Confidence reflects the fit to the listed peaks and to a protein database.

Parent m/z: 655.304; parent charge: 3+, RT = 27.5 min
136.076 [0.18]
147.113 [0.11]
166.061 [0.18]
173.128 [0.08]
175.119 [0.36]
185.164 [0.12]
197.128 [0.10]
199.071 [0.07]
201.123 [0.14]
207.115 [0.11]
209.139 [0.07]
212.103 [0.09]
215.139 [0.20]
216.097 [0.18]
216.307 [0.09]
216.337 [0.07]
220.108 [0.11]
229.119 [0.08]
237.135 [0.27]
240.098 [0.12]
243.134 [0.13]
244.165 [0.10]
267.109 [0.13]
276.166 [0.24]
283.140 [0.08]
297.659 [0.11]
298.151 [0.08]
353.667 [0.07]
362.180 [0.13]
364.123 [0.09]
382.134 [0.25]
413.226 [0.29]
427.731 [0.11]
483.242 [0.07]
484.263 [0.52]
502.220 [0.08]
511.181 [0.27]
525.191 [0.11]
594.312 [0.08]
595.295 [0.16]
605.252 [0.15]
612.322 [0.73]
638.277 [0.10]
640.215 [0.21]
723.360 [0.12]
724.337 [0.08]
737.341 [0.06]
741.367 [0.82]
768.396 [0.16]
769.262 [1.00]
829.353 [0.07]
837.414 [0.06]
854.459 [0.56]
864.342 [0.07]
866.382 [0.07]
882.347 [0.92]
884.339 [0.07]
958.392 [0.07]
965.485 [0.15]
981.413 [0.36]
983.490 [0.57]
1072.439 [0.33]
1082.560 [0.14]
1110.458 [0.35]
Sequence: DEHEEELVELEQAHTR 0.99
PTMs: none | Chemical formula: C81H126N24O33 | Monoisotopic mass: 1962.8919 Da | Matched intensity: 71% | Bonds covered: 13 of 15 | Source protein: Nonmuscle myosin II heavy chain (EmuJ_000250300, A0A087W258) | Residues the ladder does not order: D1-H3
Ions assigned: y1 175.12 | int VE-CO 201.12 | y3(2+) 207.12 | int EL-CO 215.14 | int VE 229.12 | int EL 243.13 | int EH 267.11 | y2 276.17 | y5-H2O(2+) 297.66 | y5-NH3(2+) 298.15 | y6-H2O(2+) 362.18 | b3-H2O 364.12 | b3 382.13 | y3 413.23 | y7(2+) 427.73 | y8-H2O(2+) 483.24 | y4 484.26 | b4 511.18 | int EHEE 525.19 | y5-H2O 594.31 | y5-NH3 595.30 | y5 612.32 | b5 640.22 | y6-H2O 723.36 | y6-NH3 724.34 | y6 741.37 | b6 769.26 | y7-NH3 837.41 | b7-H2O 864.34 | b7 882.35 | y8-H2O 965.49 | b8 981.41 | y8 983.49 | y9 1082.56 | b9 1110.46

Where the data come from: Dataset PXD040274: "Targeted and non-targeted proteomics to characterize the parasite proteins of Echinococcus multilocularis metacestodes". Origin (species): Echinococcus multilocularis. Sample details: material: metacestode vesicle tissue; method: nanoLC C18, Q Exactive, data-dependent label-free. The peptides come from proteins digested with trypsin. MS2 fragmentation method: HCD.